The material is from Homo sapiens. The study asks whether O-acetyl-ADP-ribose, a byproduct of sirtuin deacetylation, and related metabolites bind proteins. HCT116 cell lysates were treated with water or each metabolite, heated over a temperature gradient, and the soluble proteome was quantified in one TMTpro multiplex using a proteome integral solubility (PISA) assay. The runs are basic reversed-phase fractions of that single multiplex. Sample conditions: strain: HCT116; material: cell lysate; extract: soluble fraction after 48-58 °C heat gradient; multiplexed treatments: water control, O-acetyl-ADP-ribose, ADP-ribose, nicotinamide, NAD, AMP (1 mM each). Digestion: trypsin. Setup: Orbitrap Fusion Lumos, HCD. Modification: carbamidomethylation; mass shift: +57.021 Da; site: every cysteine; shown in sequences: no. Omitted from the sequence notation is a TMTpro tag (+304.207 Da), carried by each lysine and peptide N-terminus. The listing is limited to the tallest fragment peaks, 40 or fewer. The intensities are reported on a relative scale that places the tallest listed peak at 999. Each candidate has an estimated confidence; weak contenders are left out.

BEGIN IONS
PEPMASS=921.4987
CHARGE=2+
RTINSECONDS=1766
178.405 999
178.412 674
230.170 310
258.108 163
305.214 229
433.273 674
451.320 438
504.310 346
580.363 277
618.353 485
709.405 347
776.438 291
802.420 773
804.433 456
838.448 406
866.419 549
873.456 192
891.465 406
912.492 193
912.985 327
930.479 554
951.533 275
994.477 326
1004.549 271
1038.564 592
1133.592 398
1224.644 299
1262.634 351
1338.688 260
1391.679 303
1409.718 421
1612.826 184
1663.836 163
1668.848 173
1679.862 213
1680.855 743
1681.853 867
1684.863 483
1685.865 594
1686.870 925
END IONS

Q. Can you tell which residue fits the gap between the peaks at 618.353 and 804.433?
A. They sit 186.080 apart, and that matches tryptophan (W) (residue mass 186.079).

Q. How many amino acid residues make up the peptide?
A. 10 amino acid residues.

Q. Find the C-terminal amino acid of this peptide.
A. Lysine, K.

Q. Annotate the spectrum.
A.
ion	m/z
y1	451.320
y2	580.363
y3	709.405
y4	838.448
y5	951.533
y6	1038.564
y7	1224.644
y8	1338.688
y9	1409.718
b1	433.273
b2	504.310
b3	618.353
b4	804.433
b5	891.465
b6	1004.549
b7	1133.592
b8	1262.634
b9	1391.679
b5-H2O	873.456
a4	776.438
p-H2O++	912.492
p-NH3++	912.985
tag ion	305.214

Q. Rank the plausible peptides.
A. QANWSLEEEK
P(correct): 99%
Not ruled out: -

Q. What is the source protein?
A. Abscission/NoCut checkpoint regulator (ZFYVE19, Q96K21), residues 296 to 305.

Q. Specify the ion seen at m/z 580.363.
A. For m/z 580.363, the assignment is y2: the last 2 residues (EK), charge 1+.